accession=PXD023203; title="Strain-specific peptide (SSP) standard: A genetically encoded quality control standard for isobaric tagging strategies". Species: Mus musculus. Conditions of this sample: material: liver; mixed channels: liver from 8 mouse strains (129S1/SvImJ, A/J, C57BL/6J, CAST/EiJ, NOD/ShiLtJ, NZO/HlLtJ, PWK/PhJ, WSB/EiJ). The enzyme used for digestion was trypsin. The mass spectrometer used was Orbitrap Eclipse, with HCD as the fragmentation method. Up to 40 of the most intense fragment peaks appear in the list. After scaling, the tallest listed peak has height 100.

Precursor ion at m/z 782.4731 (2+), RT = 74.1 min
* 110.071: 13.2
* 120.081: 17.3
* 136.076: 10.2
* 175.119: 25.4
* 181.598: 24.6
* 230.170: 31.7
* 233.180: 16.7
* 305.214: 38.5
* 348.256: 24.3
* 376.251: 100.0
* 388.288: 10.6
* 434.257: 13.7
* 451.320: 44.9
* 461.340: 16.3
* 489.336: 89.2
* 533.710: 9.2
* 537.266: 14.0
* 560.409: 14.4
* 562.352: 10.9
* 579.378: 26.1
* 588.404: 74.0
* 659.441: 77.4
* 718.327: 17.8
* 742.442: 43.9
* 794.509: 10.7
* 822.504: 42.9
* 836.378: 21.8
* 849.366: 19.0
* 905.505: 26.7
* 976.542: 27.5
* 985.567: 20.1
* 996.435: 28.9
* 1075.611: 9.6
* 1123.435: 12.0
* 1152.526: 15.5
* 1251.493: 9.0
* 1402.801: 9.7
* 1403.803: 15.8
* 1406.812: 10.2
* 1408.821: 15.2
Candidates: {"[+304.2071]-ALVAYYQK[+304.2071]": 0.99}
Modified residues: a TMTpro tag on the N-terminus and a TMTpro tag on K8
Chemical formula: C62[13C]14H120N12[15N]4O18
Precursor mass error: -0.1 ppm
Explained intensity: 67%
Cleavages seen: 7 of 7
Protein match: Small ribosomal subunit protein uS9 (Rps16, P14131)
Residues: 91-98
Protein's organism: Mus musculus
Identified fragments: 136.08: imm Y; 305.21: whole tag; 348.26: a1; 376.25: b1; 451.32: y1; 461.34: a2; 489.34: b2; 560.41: a3; 562.35: y2-NH3; 579.38: y2; 588.40: b3; 659.44: b4; 742.44: y3; 794.51: a5; 822.50: b5; 905.51: y4; 976.54: y5; 985.57: b6; 1075.61: y6